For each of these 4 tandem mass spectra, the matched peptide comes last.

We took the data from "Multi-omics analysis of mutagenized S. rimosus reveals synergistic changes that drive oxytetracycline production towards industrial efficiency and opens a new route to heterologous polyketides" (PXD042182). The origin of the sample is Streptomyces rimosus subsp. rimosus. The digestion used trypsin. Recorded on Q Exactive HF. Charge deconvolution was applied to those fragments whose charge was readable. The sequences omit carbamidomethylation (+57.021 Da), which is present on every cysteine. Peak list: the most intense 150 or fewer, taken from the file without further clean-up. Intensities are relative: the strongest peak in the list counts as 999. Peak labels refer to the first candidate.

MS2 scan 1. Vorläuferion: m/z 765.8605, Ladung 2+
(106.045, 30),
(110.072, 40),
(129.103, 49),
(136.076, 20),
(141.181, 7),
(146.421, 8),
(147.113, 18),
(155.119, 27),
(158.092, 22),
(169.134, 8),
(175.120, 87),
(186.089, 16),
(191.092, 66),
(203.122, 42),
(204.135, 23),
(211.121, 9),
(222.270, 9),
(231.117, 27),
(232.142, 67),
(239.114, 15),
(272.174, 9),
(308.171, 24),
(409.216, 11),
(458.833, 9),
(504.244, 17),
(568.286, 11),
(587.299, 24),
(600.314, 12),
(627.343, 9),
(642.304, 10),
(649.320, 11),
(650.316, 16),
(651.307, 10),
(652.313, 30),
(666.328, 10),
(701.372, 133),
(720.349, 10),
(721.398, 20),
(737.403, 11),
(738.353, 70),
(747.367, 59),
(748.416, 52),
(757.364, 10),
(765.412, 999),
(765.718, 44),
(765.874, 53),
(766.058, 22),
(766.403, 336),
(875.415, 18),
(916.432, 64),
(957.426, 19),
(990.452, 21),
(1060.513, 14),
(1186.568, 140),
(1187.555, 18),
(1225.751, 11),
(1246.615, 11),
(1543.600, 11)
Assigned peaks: immonium H (110.072); y1-H2O (129.103); y1 (147.113); a2 (203.122); y2 (204.135); b2 (231.117); y6 (504.244); y8-H2O (720.349); y8 (738.353); y9 (875.415); y10 (990.452); y12 (1186.568)
Proposed peptides:
1) VMNPVDHPHGGGEGK: almost certain, 99%
Cleavages seen: 8 of 14 | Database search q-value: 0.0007

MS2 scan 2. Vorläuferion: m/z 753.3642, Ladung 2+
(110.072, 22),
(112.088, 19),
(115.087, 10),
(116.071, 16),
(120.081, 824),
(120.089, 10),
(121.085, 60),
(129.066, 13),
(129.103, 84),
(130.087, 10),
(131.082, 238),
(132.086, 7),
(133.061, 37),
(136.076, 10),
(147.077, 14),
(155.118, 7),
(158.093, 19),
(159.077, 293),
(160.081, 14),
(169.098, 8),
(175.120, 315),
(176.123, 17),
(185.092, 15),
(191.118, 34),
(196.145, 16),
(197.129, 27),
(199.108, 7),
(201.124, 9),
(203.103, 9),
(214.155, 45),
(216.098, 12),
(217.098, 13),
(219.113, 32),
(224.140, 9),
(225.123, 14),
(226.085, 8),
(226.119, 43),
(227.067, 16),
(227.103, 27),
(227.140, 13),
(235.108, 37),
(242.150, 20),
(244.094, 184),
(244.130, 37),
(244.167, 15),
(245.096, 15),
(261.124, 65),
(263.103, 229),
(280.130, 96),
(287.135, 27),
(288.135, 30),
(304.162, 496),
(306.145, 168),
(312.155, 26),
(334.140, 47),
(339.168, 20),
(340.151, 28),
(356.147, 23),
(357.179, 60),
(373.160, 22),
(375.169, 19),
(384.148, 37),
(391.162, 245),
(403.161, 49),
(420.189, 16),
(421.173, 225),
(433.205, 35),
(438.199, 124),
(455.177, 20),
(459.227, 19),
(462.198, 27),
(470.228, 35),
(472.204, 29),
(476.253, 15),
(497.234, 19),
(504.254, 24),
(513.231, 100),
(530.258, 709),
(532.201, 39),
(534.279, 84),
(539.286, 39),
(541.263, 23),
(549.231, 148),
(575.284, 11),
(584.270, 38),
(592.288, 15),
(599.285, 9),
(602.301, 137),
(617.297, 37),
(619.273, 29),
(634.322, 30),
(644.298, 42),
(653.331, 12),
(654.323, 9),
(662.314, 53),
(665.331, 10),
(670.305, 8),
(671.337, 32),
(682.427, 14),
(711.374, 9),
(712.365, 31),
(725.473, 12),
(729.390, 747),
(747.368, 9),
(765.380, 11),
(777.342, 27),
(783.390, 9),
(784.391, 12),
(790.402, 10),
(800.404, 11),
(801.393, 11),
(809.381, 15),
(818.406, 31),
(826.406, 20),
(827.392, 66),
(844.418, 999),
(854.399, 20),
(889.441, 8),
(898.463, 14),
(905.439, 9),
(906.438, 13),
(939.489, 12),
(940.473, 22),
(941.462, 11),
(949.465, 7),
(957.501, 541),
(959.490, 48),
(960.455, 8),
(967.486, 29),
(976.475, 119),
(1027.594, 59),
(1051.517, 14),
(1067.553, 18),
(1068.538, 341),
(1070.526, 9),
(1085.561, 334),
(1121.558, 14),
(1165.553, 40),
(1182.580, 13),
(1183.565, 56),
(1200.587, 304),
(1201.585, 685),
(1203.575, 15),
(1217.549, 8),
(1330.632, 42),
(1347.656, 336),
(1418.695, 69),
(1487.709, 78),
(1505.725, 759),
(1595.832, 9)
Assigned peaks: immonium R-NH3 (112.088); immonium F (120.081); immonium F M+1 (121.085); a2 (131.082); a2 M+1 (132.086); y1-NH3 (158.093); b2 (159.077); b2 M+1 (160.081); int. AP (169.098); y1 (175.120); y1 M+1 (176.123); int. AF-CO (191.118); int. PE-CO (199.108); int. QI-CO (214.155); int. DQ-CO (216.098); int. AF (219.113); int. PE (227.103); int. FD-CO (235.108); int. QI (242.150); int. DQ (244.094); int. DK (244.130); int. DQ M+1 (245.096); int. FD (263.103); y2-NH3 (287.135); b3-H2O (288.135); y2 (304.162); b3 (306.145); int. AFD (334.140); int. PEE (356.147); int. DQI (357.179); int. FDQ (391.162); b4-H2O (403.161); b4 (421.173); y3 (433.205); int. AFDQ (462.198); int. DQID (472.204); y4-NH3 (513.231); y4 (530.258); b5-NH3 (532.201); y9-H2O^2 (534.279); b5 (549.231); y5-NH3 (584.270); y10-NH3^2 (592.288); a6 (634.322); b6 (662.314); y11-H2O^2 (665.331); y6-H2O (711.374); y6-NH3 (712.365); y6 (729.390); b7 (777.342); y7-H2O (826.406); y7-NH3 (827.392); y7 (844.418); b8 (905.439); y8-H2O (939.489); y8-NH3 (940.473); y8 (957.501); b9 (976.475); y9-H2O (1067.553); y9-NH3 (1068.538); y9 (1085.561); y10-H2O (1182.580); y10-NH3 (1183.565); y10 (1200.587); y11-NH3 (1330.632); y11 (1347.656); y12 (1418.695); parent (1505.725)
Proposed peptides:
1) SAFDQIDKAPEER: almost certain, 99%
Cleavages seen: 12 of 12 | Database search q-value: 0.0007

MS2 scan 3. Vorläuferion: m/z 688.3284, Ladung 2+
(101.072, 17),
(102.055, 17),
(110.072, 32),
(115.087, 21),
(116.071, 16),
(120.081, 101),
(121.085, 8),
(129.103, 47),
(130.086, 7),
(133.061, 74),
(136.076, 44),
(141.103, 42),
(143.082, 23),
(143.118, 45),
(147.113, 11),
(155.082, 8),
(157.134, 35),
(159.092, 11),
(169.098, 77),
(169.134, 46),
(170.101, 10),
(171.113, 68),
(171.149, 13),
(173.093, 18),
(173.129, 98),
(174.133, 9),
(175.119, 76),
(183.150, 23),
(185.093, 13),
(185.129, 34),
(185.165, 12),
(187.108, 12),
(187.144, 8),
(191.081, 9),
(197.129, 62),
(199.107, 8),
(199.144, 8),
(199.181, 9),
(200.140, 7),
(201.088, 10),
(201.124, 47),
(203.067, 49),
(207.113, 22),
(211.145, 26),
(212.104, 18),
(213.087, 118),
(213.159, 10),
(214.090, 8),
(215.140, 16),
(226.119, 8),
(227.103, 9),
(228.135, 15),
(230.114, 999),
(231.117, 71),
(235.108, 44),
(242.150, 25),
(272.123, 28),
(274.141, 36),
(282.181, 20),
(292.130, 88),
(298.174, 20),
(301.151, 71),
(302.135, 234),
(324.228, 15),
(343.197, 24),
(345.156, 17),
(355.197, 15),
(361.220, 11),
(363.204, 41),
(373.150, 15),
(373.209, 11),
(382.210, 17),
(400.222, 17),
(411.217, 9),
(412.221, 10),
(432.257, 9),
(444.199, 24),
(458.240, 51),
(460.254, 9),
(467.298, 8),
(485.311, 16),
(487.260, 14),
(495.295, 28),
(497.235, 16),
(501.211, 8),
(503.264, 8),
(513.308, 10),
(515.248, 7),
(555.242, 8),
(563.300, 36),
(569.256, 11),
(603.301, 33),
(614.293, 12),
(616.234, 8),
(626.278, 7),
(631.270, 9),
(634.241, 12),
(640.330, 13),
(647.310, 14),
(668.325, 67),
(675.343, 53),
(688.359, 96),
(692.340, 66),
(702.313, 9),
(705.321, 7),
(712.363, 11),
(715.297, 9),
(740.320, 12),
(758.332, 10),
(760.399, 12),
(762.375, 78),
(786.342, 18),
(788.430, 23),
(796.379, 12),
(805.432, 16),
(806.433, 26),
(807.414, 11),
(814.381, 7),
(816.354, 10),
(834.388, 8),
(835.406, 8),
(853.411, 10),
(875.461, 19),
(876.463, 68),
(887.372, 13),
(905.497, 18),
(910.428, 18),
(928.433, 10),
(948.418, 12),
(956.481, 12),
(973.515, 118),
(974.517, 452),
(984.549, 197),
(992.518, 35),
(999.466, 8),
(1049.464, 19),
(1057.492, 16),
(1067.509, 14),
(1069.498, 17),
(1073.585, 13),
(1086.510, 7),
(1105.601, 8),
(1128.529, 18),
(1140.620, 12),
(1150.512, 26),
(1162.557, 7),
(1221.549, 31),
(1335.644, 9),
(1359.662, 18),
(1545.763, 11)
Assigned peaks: immonium E (102.055); immonium F (120.081); immonium F M+1 (121.085); y1 (133.061); a2 (143.118); b2 (171.113); y2-H2O (212.104); y2-NH3 (213.087); y2-NH3 M+1 (214.090); int. GLG (228.135); y2 (230.114); y2 M+1 (231.117); b3 (242.150); y3 (301.151); b4 (343.197); b5-H2O (382.210); b5 (400.222); a6 (485.311); b6-H2O (495.295); b6 (513.308); b9-H2O (796.379); b10-H2O (853.411); b11-H2O (910.428); b11 (928.433); b12-H2O (1057.492); b13-H2O (1128.529)
Proposed peptides:
1) GLATGLGDEGGFAPN: almost certain, 99%
Cleavages seen: 9 of 14 | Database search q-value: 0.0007

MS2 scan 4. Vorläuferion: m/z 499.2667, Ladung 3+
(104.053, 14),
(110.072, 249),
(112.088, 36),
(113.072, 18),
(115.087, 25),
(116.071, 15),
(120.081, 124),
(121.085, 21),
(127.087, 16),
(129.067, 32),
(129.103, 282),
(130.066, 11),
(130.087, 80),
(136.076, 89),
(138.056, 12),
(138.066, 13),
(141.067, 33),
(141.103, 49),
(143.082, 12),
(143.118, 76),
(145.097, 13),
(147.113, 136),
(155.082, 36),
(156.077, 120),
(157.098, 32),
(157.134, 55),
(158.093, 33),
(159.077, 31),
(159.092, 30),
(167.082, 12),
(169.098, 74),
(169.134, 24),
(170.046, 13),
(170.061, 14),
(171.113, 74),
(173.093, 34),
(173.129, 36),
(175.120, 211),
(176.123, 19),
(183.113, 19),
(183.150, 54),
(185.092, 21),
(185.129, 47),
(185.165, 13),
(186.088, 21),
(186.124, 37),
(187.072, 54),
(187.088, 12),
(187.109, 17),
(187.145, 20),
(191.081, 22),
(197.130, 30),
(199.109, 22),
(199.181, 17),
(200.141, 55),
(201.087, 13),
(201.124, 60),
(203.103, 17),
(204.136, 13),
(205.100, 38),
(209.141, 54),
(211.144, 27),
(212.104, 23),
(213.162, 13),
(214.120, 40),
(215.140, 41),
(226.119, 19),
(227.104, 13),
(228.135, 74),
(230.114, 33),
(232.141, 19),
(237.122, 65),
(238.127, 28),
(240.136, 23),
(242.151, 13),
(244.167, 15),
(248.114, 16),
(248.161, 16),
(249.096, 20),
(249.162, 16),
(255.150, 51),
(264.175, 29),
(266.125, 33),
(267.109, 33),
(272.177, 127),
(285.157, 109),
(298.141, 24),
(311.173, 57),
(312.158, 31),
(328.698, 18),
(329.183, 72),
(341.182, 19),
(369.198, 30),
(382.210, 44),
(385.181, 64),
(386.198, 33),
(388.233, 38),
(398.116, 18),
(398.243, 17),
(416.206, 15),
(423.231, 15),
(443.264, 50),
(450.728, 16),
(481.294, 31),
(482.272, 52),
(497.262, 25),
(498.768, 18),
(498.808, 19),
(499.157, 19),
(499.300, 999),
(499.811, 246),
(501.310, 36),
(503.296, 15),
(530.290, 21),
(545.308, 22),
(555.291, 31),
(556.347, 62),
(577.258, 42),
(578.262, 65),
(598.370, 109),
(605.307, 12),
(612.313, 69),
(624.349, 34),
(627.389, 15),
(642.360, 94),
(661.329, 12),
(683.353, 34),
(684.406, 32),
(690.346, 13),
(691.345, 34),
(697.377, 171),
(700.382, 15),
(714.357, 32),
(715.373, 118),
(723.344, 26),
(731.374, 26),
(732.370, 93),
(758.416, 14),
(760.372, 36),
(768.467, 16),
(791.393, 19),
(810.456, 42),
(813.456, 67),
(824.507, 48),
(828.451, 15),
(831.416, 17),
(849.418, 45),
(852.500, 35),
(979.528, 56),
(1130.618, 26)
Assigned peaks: immonium H (110.072); y1-H2O (138.066); y1 (156.077); y2-H2O (266.125); y2-NH3 (267.109); y3 (385.181); b4 (443.264); y5 (555.291); b5 (556.347); y6 (612.313); b6 (627.389); y7 (683.353); b7 (684.406); b8 (813.456)
Proposed peptides:
1) KTNVIAGEAGGITQH: almost certain, 98%
Cleavages seen: 9 of 14 | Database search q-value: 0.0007